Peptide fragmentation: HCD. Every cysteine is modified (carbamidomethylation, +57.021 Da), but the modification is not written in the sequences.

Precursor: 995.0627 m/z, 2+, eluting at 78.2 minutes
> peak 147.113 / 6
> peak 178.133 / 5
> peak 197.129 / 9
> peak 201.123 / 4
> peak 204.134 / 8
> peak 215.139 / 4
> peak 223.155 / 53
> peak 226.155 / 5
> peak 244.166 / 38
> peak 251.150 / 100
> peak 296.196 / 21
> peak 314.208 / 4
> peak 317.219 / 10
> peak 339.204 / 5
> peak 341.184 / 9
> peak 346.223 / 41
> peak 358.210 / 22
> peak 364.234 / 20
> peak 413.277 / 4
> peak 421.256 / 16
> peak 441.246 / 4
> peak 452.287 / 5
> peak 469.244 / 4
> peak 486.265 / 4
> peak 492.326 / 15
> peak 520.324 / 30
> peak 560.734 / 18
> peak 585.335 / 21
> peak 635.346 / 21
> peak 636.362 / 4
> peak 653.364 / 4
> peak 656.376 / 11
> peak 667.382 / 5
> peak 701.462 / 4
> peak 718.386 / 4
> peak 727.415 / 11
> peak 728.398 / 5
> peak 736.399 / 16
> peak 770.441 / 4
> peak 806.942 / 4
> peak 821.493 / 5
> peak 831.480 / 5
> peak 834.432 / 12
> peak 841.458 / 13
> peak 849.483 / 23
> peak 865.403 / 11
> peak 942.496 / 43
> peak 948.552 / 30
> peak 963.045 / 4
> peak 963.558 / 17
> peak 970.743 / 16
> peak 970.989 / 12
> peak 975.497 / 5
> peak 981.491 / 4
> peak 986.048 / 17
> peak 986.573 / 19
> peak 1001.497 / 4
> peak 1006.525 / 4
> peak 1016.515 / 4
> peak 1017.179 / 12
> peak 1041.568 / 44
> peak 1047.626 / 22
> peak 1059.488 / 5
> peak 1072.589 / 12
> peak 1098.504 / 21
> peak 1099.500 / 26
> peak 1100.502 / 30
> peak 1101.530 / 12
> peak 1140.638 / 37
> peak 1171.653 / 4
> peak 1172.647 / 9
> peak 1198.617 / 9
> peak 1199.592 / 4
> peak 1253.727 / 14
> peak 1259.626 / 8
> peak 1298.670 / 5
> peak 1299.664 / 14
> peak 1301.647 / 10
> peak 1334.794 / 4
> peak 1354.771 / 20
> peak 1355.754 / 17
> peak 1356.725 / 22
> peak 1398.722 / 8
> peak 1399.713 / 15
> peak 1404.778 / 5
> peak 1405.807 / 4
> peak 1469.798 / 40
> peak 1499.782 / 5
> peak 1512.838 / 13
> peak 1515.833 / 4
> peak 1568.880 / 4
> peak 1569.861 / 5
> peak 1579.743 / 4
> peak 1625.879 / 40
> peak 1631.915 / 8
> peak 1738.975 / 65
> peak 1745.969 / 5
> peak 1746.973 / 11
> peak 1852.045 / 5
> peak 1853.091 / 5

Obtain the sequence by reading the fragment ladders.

The precursor m/z of 995.0627 at charge 2+ translates to a neutral mass of 1988.111 Da.

y series, reading in from the C-terminus, initial value water plus a proton (19.018):
y1 147.113: +128.095 = K
y2 244.166: +97.053 = P
y3 358.210: +114.044 = N
y ion 585.335: +227.125 = a gap consistent with A + R, or L/I + N, or Q + V
y ion 656.376: +71.041 = A
y ion 727.415: +71.039 = A
y ion 841.458: +114.043 = N
y ion 942.496: +101.038 = T
y ion 1041.568: +99.072 = V
y ion 1140.638: +99.070 = V
y ion 1253.727: +113.089 = L/I
y ion 1354.771: +101.044 = T
y ion 1469.798: +115.027 = D
y ion 1568.880: +99.082 = V
y ion 1738.975: +170.095 = a gap consistent with A + V, or G + L/I
y ion 1852.045: +113.070 = L/I
End of the y ladder to MH+: 137.07 = H

Starting from a proton (1.007), the b series reads from the N-terminus:
b2 251.150: +250.143 = a gap consistent with H + L/I
b3 364.234: +113.084 = L/I
b4 421.256: +57.022 = G
b5 520.324: +99.068 = V
b6 635.346: +115.022 = D
b7 736.399: +101.053 = T
b8 849.483: +113.084 = L/I
b9 948.552: +99.069 = V
b10 1047.626: +99.074 = V
b ion 1404.778: +357.152 = a stretch of undetermined residues
b ion 1631.915: +227.137 = a gap consistent with A + R, or L/I + N, or Q + V
b ion 1745.969: +114.054 = N
Last b -> MH+ - H2O (whole peptide): 225.14 = a gap consistent with K + P

Together the steps give HLLGVDTLVVTNAA[227.137 Da]NPK, with each open stretch written as its mass. L stands for leucine or isoleucine, which have the same mass.

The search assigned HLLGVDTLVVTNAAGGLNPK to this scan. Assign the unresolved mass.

227.137 = GGL (calculated 227.127)
Total: 1988.105 Da calculated, 1988.111 Da from the precursor.

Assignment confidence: 0.99
Peak identities:
mz,ion
147.113,y1
197.129,TL-18 internal
201.123,VT internal
215.139,TL internal
223.155,a2
226.155,y2-18
244.166,y2
251.150,b2
296.196,TLV-18 internal
314.208,TLV internal
341.184,y3-17
346.223,b3-18
358.210,y3
364.234,b3
413.277,TLVV internal
421.256,b4
492.326,a5
520.324,b5
585.335,y6
635.346,b6
656.376,y7
667.382,b13^2+
718.386,b7-18
727.415,y8
736.399,b7
821.493,a8
831.480,b8-18
841.458,y9
849.483,b8
942.496,y10
948.552,b9
986.048,p-18^2+
1041.568,y11
1047.626,b10
1140.638,y12
1253.727,y13
1354.771,y14
1404.778,b14
1469.798,y15
1568.880,y16
1625.879,y17
1631.915,b17
1738.975,y18
1745.969,b18
1852.045,y19